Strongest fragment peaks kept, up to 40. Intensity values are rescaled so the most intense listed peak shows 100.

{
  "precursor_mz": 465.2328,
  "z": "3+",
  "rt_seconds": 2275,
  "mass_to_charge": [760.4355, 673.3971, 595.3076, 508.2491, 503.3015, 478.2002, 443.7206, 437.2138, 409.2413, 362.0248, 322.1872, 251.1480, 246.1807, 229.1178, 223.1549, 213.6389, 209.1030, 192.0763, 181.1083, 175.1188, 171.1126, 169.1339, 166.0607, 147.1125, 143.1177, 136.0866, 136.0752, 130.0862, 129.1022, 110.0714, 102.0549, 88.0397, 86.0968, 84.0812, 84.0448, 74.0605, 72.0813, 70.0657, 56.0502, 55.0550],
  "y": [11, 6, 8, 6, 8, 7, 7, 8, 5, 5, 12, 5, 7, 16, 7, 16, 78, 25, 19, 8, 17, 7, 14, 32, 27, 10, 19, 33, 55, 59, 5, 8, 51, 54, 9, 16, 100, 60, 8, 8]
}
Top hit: AHIDAPGHADYVK (0.99)
PTMs: none
Formula: C62H92N18O19
Explained intensity: 79%
Backbone bonds with an ion: 8 of 12
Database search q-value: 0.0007
Source protein: Elongation factor Tu (tuf, A0A3F3H228)
Protein's organism: Fructobacillus tropaeoli
Measured neutral mass: 1392.677 Da
Order not shown by the fragments: A1-H2, P6-H8, A9-D10
Peaks accounted for: 72.0813 = immonium V, 209.1030 = b2, 70.0657 = immonium P, 110.0714 = immonium H, 129.1022 = y1-H2O, 84.0812 = immonium K-NH3, 86.0968 = immonium L/I, 130.0862 = y1-NH3, 147.1125 = y1, 136.0752 = immonium Y, 181.1083 = a2, 74.0605 = y1++, 229.1178 = internal ID, 322.1872 = b3, 595.3076 = y5, 437.2138 = b4, 88.0397 = immonium D, 443.7206 = y8++, 223.1549 = internal HI-CO, 246.1807 = y2, 478.2002 = internal PGHAD, 508.2491 = b5, 409.2413 = y3, 251.1480 = internal HI

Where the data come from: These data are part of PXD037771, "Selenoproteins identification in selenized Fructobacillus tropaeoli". Sample from Fructobacillus tropaeoli. Sample details: strain: CRL 2034; material: cell-free extract; medium: MRSf; time: 24 h growth; extract: size-exclusion chromatography selenium peak fraction, trypsin digest. The peptides result from digestion with trypsin. MS/MS on Q Exactive HF, fragmentation by HCD.